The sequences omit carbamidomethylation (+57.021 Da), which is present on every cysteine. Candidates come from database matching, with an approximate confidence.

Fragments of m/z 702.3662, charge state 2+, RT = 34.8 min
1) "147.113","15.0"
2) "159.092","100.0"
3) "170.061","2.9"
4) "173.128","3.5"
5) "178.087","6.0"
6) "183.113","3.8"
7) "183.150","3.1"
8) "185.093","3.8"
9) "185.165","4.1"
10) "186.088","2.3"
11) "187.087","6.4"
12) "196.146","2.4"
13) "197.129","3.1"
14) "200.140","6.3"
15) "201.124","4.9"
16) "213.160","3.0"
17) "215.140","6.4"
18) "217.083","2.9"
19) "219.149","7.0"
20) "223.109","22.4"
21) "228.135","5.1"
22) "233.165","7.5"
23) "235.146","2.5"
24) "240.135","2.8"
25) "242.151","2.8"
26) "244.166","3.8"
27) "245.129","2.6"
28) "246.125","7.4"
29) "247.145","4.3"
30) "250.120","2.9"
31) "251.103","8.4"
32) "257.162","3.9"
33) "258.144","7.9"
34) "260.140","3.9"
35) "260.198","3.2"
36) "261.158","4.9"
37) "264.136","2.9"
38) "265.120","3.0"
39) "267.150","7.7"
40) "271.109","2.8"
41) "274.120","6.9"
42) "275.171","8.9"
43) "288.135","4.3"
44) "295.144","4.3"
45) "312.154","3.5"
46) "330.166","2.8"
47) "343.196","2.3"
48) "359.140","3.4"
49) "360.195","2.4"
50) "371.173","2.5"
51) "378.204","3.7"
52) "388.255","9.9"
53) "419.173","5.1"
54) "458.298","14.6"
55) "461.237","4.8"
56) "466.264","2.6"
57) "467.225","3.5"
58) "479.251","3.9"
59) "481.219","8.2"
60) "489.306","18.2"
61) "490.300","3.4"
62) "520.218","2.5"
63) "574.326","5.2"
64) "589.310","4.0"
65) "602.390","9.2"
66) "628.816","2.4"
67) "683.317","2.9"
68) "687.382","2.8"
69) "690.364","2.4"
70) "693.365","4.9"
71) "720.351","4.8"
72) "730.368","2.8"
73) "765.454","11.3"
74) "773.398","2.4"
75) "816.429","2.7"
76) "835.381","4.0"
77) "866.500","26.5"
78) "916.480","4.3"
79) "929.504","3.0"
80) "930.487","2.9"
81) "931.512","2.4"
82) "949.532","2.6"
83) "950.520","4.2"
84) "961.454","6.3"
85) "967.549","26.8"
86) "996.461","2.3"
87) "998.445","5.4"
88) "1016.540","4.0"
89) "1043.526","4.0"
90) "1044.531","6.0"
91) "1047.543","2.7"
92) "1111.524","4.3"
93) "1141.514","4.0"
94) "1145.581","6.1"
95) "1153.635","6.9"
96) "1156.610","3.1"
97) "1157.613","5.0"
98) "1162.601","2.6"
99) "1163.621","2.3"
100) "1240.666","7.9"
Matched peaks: 147.113 = y_1, 275.171 = y_2, 388.255 = y_3, 489.306 = y_4, 602.390 = y_5, 765.454 = y_6, 866.500 = y_7, 967.549 = y_8, 1153.635 = y_9, 1240.666 = y_10, 251.103 = b_2, 257.162 = y_2-H2O, 258.144 = y_2-NH3, 949.532 = y_8-H2O, 950.520 = y_8-NH3, 419.173 = b_3-H2O, 520.218 = b_4-H2O, 223.109 = a_2, 693.365 = precursor-H2O++, 197.129 = int LT-H2O, 215.140 = int LT, 242.151 = int LQ, 246.125 = int SW-CO, 260.140 = int WT-CO, 265.120 = int TY, 274.120 = int SW, 288.135 = int WT, 360.195 = int TYL-H2O, 378.204 = int TYL, 479.251 = int TTYL, 159.092 = immonium W
Candidate sequences:
1) YSWTTYLTLQK [very strong, 99%]
Modified residues: none
Chemical formula: C67H98N14O19
Calculated mass: 1402.7133 Da
Precursor mass error: +3.3 ppm
Matched intensity: 56%
Precursor neutral mass: 1402.718 Da
Residues the ladder does not order: none

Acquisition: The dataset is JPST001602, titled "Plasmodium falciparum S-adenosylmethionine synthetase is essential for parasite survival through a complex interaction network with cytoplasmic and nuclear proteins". Conditions of this sample: organism: Plasmodium falciparum; strain: NF54; extract: streptavidin pull-down of biotinylated proteins; method: nanoLC-MS/MS Orbitrap Exploris 480 DDA positive mode. Cleaved with trypsin. Fragmentation: HCD.